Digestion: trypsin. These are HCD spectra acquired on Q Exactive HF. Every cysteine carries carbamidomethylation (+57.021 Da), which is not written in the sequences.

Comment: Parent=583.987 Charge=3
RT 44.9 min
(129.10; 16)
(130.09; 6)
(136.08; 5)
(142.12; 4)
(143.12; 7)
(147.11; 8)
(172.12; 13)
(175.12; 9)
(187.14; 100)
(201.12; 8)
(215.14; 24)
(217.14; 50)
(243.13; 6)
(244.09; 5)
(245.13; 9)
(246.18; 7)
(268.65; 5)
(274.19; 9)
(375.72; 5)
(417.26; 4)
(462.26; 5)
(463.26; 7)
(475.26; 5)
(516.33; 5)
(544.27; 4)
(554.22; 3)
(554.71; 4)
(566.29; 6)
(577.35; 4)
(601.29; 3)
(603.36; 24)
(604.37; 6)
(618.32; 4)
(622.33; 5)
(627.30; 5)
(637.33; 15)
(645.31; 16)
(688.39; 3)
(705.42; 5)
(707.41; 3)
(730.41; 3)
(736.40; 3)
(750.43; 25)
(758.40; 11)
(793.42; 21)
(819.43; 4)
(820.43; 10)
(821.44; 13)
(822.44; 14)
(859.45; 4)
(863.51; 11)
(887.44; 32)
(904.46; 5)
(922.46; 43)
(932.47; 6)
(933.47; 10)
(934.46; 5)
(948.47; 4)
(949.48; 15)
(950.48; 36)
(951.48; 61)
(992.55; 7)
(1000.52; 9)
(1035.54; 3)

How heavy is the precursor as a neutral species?
It comes to 1748.939 Da, via (m/z − 1.00728) × 3.

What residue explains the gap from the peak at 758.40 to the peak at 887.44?
The residue matching the gap of 129.04 is glutamate (E), residue mass 129.04.

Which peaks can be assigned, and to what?
y1-H2O+ = 129.10, y1-NH3+ = 130.09, y1+ = 147.11, y6++ = 375.72, y3+ = 417.26, y4+ = 516.33, y5+ = 603.36, b5-H2O+ = 627.30, b5+ = 645.31, y6+ = 750.43, b6+ = 758.40, b13-H2O++ = 793.42, a7+ = 859.45, y7+ = 863.51, b7+ = 887.44, y8+ = 992.55, b8+ = 1000.52

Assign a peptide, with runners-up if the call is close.
RNLCTLELFSVNRK (prob. 99%)
Likely also present: MIEGVAYEVR (2+, m/z 583.80): y1+ = 175.12, b2+ = 245.13, y2+ = 274.19, y4+ = 566.29, y5+ = 637.33, y6+ = 736.40, y8+ = 922.46